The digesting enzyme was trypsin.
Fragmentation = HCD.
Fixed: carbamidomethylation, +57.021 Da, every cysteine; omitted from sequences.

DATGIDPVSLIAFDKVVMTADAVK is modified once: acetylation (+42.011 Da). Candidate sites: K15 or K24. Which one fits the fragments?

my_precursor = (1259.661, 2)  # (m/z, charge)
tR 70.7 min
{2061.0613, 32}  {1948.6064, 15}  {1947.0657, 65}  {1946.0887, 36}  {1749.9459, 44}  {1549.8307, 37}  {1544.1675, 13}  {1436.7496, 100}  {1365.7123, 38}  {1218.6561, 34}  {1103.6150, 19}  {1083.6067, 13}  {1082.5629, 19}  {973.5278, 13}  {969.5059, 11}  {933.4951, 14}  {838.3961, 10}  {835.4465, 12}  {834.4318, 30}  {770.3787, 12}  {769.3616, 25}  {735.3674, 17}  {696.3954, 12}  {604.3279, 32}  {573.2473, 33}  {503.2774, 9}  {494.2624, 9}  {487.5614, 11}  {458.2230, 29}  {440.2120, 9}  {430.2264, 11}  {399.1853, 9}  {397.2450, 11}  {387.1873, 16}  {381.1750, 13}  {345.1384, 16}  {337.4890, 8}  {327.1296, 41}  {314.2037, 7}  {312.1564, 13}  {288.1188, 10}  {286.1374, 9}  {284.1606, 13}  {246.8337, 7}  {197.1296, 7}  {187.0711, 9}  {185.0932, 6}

Evidence: y6 at 604.3279, y7 at 735.3674 and y8 at 834.4318. Fits K15. Does not fit K24. K15 is the modified position, so the peptide reads DATGIDPVSLIAFDK[+42.0106]VVMTADAVK.

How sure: probable
Marked peaks: 503.28 (y5), 604.33 (y6), 735.37 (y7), 834.43 (y8), 933.50 (y9), 1103.62 (y10), 1218.66 (y11), 1365.71 (y12), 1436.75 (y13), 1549.83 (y14), 1749.95 (y16), 1946.09 (y18), 973.53 (y18++), 2061.06 (y19), 187.07 (b2), 288.12 (b3), 345.14 (b4), 458.22 (b5), 573.25 (b6), 769.36 (b8), 969.51 (b10), 1082.56 (b11), 327.13 (b4-H2O), 440.21 (b5-H2O), 838.40 (b9-H2O), 430.23 (a5), 197.13 (int PV), 284.16 (int PVS), 286.14 (int DK[+42.0106]), 312.16 (int DPV), 314.20 (int SLI), 387.19 (int TGID), 397.25 (int PVSL), 399.19 (int DPVS)